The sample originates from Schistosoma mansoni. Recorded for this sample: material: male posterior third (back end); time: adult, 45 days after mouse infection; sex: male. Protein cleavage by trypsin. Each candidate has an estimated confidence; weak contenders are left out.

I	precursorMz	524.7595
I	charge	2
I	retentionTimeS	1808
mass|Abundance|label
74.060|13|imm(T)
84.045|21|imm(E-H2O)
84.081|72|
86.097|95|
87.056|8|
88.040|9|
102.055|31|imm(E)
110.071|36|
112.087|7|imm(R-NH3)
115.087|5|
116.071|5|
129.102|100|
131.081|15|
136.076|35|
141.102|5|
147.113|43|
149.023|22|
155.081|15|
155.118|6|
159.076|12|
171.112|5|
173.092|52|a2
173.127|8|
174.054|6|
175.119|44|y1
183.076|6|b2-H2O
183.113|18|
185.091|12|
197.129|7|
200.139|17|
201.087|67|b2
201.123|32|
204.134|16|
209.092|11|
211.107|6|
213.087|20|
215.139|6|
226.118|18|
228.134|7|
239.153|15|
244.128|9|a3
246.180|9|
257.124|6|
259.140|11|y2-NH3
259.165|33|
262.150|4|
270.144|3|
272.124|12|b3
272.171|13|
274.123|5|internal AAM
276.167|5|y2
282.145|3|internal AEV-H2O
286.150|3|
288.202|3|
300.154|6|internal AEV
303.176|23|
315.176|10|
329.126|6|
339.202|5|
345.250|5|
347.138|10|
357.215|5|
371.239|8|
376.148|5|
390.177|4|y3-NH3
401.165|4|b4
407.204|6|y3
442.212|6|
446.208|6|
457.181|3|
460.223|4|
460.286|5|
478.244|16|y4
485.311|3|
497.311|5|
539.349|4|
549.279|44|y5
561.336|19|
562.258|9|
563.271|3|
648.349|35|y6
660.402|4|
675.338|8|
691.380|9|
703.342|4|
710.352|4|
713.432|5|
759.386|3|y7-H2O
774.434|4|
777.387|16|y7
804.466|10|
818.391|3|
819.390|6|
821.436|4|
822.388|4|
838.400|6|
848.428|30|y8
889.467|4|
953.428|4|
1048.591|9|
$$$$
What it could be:
#1 AEAEVAAMTR (very high)
Modified residues: none | Calculated mass: 1047.5019 Da | Error: +2.4 ppm | Intensity explained: 31% | Bond coverage: 8 of 9 | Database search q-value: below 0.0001 | Residues the ladder does not order: A1-E2
Likely co-fragmented peptide: DKLC[+57.0215]SVVVK (2+, m/z 524.30): 147.113 (y1); 246.180 (y2); 345.250 (y3); 357.215 (b3); 691.380 (y6); 703.342 (b6); 804.466 (y7)